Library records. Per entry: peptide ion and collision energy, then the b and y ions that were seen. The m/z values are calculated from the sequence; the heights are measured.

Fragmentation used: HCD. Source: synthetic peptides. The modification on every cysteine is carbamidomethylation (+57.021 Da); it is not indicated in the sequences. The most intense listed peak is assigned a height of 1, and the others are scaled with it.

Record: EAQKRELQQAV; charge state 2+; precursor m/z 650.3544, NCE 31
<pre>
{118.086, 0.11} (y(1))
{189.123, 0.19} (y(2))
{201.087, 0.07} (b(2))
{317.182, 0.20} (y(3))
{329.146, 0.10} (b(3))
{445.241, 0.06} (y(4))
{486.285, 0.06} (y(8) 2+)
{492.267, 0.25} (b(8) 2+)
{550.315, 0.14} (y(9) 2+)
{556.296, 0.75} (b(9) 2+)
{585.833, 0.20} (y(10) 2+)
{591.815, 1.00} (b(10) 2+)
{613.342, 0.07} (b(5))
{742.384, 0.11} (b(6))
{843.468, 0.18} (y(7))
{855.468, 0.24} (b(7))
{971.563, 0.13} (y(8))
{983.527, 0.57} (b(8))
{1111.585, 0.09} (b(9))
</pre>

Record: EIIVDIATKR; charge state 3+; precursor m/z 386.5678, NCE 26
<pre>
{175.119, 0.03} (y(1))
{238.153, 0.02} (y(4) 2+)
{243.134, 0.04} (b(2))
{294.695, 0.19} (y(5) 2+)
{303.214, 0.02} (y(2))
{352.208, 0.44} (y(6) 2+)
{401.743, 1.00} (y(7) 2+)
{404.262, 0.09} (y(3))
{458.285, 0.56} (y(8) 2+)
{475.299, 0.31} (y(4))
{588.383, 0.16} (y(5))
{703.410, 0.49} (y(6))
{802.478, 0.09} (y(7))
</pre>

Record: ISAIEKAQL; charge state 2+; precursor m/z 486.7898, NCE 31
<pre>
{132.102, 0.17} (y(1))
{201.123, 0.69} (b(2))
{260.160, 0.07} (y(2))
{272.160, 0.25} (b(3))
{331.198, 0.07} (y(3))
{351.213, 0.08} (y(6) 2+)
{459.293, 0.46} (y(4))
{588.335, 0.86} (y(5))
{701.419, 0.47} (y(6))
{713.419, 0.09} (b(7))
{772.456, 0.70} (y(7))
{841.478, 0.14} (b(8))
{859.488, 1.00} (y(8))
</pre>

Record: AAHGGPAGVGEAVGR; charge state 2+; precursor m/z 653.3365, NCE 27
<pre>
{175.119, 0.01} (y(1))
{232.140, 0.04} (y(2))
{280.140, 0.30} (b(3))
{331.209, 0.01} (y(3))
{337.162, 0.13} (b(4))
{394.183, 0.15} (b(5))
{402.246, 0.04} (y(4))
{562.273, 0.04} (b(7))
{582.299, 1.00} (y(13) 2+)
{588.310, 0.07} (y(6))
{617.818, 0.08} (y(14) 2+)
{619.295, 0.02} (b(8))
{687.378, 0.02} (y(7))
{718.363, 0.04} (b(9))
{744.400, 0.05} (y(8))
{904.427, 0.01} (b(11))
{912.490, 0.11} (y(10))
{969.511, 0.12} (y(11))
{1026.533, 0.25} (y(12))
{1074.533, 0.01} (b(13))
</pre>

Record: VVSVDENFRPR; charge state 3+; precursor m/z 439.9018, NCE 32
<pre>
{175.119, 0.04} (y(1))
{199.144, 0.08} (b(2))
{272.172, 0.08} (y(2))
{345.196, 0.07} (y(5) 2+)
{409.717, 0.22} (y(6) 2+)
{467.230, 0.09} (y(7) 2+)
{516.765, 0.08} (y(8) 2+)
{560.281, 1.00} (y(9) 2+)
{575.341, 0.01} (y(4))
{609.815, 0.18} (y(10) 2+)
{689.384, 0.02} (y(5))
{933.454, 0.03} (y(7))
</pre>

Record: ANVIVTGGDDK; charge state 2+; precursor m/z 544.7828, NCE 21
<pre>
{186.087, 0.58} (b(2))
{262.140, 0.03} (y(2))
{285.156, 0.73} (b(3))
{398.240, 0.32} (b(4))
{434.188, 0.03} (y(4))
{452.243, 0.08} (y(9) 2+)
{491.210, 0.21} (y(5))
{497.308, 0.15} (b(5))
{509.264, 0.02} (y(10) 2+)
{592.257, 0.44} (y(6))
{598.356, 0.07} (b(6))
{691.326, 1.00} (y(7))
{804.410, 0.89} (y(8))
{827.426, 0.01} (b(9))
{903.478, 0.31} (y(9))
</pre>

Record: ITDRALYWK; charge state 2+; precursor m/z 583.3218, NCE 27
<pre>
{147.113, 0.50} (y(1))
{215.139, 0.07} (b(2))
{333.192, 0.45} (y(2))
{417.229, 0.03} (b(7) 2+)
{418.742, 0.15} (y(6) 2+)
{476.256, 0.03} (y(7) 2+)
{486.267, 0.03} (b(4))
{496.255, 0.24} (y(3))
{510.269, 0.07} (b(8) 2+)
{526.780, 0.12} (y(8) 2+)
{557.304, 0.04} (b(5))
{609.340, 0.02} (y(4))
{670.388, 0.26} (b(6))
{680.377, 0.03} (y(5))
{833.452, 1.00} (b(7))
{836.478, 0.03} (y(6))
{951.505, 0.06} (y(7))
{1019.531, 0.63} (b(8))
{1052.552, 0.08} (y(8))
</pre>

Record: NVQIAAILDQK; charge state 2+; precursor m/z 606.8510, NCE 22
<pre>
{147.113, 0.05} (y(1))
{214.119, 0.68} (b(2))
{275.171, 0.11} (y(2))
{342.177, 0.69} (b(3))
{390.198, 0.30} (y(3))
{455.261, 0.39} (b(4))
{500.295, 0.44} (y(9) 2+)
{503.282, 0.30} (y(4))
{526.298, 0.18} (b(5))
{549.830, 0.10} (y(10) 2+)
{597.336, 0.15} (b(6))
{616.366, 0.21} (y(5))
{687.404, 0.42} (y(6))
{710.420, 0.16} (b(7))
{758.441, 0.93} (y(7))
{823.504, 0.10} (b(8))
{871.525, 0.73} (y(8))
{938.531, 0.02} (b(9))
{999.583, 1.00} (y(9))
{1066.589, 0.02} (b(10))
</pre>

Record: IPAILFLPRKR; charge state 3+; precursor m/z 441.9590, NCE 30
<pre>
{175.119, 0.11} (y(1))
{211.144, 0.04} (b(2))
{282.181, 0.10} (b(3))
{335.230, 0.01} (y(5) 2+)
{395.265, 0.02} (b(4))
{408.764, 0.12} (y(6) 2+)
{465.306, 0.29} (y(7) 2+)
{521.848, 0.55} (y(8) 2+)
{556.368, 0.05} (y(4))
{557.366, 1.00} (y(9) 2+)
{605.893, 0.89} (y(10) 2+)
{669.452, 0.02} (y(5))
{816.520, 0.02} (y(6))
{929.604, 0.02} (y(7))
</pre>